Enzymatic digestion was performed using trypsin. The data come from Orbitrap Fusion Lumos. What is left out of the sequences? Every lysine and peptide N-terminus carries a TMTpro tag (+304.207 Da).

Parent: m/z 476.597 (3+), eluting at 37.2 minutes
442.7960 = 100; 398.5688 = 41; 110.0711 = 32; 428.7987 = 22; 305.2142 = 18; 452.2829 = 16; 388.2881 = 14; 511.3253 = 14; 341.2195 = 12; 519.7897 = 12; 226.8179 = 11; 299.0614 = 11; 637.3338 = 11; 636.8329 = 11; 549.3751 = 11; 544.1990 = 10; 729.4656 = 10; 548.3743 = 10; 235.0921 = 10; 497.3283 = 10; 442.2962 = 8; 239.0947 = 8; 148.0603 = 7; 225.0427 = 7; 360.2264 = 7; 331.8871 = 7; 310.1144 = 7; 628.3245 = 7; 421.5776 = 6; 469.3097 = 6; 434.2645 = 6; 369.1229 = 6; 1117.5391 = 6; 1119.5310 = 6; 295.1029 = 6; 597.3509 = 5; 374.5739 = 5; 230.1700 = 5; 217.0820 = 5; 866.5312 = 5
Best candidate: FKHGDSE 99%
Mods: only the fixed ones; Chemical formula: C51[13C]14H100N12[15N]4O19; Calculated monoisotopic mass: 1426.7702 Da; Neutral mass: 1426.769 Da; Stretches of unproven order: G4-D5
Matched peaks:
m/z 110.0711: H immonium
m/z 148.0603: y1
m/z 217.0820: y2-H2O
m/z 235.0921: y2
m/z 305.2142: tag ion
m/z 310.1144: int. HGD
m/z 442.7960: b2^2+
m/z 452.2829: b1
m/z 511.3253: b3^2+
m/z 544.1990: y5
m/z 597.3509: b5^2+